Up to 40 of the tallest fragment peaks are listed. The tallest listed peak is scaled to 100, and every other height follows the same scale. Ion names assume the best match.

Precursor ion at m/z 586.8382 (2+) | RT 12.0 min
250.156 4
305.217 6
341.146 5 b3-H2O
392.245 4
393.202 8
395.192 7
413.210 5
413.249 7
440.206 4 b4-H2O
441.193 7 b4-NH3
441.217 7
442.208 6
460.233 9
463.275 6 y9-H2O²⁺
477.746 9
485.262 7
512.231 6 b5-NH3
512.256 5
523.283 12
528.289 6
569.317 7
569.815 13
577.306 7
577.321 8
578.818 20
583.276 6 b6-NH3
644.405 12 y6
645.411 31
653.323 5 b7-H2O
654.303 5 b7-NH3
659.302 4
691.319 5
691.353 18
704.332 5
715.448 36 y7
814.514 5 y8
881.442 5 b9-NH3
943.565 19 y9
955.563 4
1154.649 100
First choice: QTEVAAANIKK, 0.90
PTMs: none
Precursor error: +4.9 ppm
Bonds covered: 4 of 10

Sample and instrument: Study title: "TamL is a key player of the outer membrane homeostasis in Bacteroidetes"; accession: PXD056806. Biological source: Flavobacterium johnsoniae. The study asks what the TamA-like lipoprotein TamL does in the Bacteroidota Flavobacterium johnsoniae, using an IPTG-controlled TamL depletion strain. Cells were grown with IPTG (TamL expressed) or without it (TamL depleted), and outer membrane fractions and outer membrane vesicles were compared by label-free proteomics, with lipidomics and pull-downs as further analyses. Sample conditions: medium: CYE medium. For digestion, trypsin was used. The instrument was timsTOF Pro.